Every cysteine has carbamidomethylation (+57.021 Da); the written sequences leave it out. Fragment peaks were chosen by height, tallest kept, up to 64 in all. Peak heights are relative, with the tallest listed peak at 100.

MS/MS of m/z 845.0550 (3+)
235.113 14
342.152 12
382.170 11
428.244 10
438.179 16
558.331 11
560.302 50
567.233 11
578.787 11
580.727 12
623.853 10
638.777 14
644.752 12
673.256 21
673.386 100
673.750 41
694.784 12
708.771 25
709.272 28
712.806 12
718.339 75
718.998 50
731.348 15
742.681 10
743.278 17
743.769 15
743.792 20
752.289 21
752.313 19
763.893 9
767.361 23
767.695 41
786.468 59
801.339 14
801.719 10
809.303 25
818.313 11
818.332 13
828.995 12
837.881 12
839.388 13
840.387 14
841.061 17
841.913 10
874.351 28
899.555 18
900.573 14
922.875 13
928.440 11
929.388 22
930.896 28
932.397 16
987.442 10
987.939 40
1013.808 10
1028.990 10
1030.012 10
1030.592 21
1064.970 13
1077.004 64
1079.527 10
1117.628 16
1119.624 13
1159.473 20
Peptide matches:
- HHYESFQDDEGASMLILLDNAK [99%]
Mods: none
Molecular formula: C110H165N29O38S
Theoretical neutral mass: 2532.1591 Da
Intensity explained: 41%
Bonds covered: 11 of 21
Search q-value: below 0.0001
Protein's organism: Homo sapiens
Fragment annotation: 673.386 is y6, 786.468 is y7, 560.302 is y5, 930.896 is b16²⁺, 709.272 is b12²⁺ 13C, 874.351 is b15²⁺, 708.771 is b12²⁺, 809.303 is b14-NH3²⁺, 929.388 is b7, 1030.592 is y9, 752.289 is b13²⁺, 673.256 is b11²⁺, 899.555 is y8, 743.278 is b13-H2O²⁺, 1117.628 is y10, 743.769 is b13-NH3²⁺, 801.339 is b6, 839.388 is precursor-NH3³⁺, 644.752 is b10²⁺, 567.233 is b4, 987.442 is b17²⁺

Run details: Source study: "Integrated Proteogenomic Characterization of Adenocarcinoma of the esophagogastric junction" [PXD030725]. Origin (species): Homo sapiens. Proteomic and phosphoproteomic profiling of esophagogastric junction adenocarcinoma tumors and paired normal adjacent tissues from patients. The design supports tumor versus normal adjacent tissue comparisons and comparison of proteomic subtypes among tumors. The sample: material: esophagogastric junction tissue. The digesting enzyme was trypsin. Instrument for these spectra: autoflex.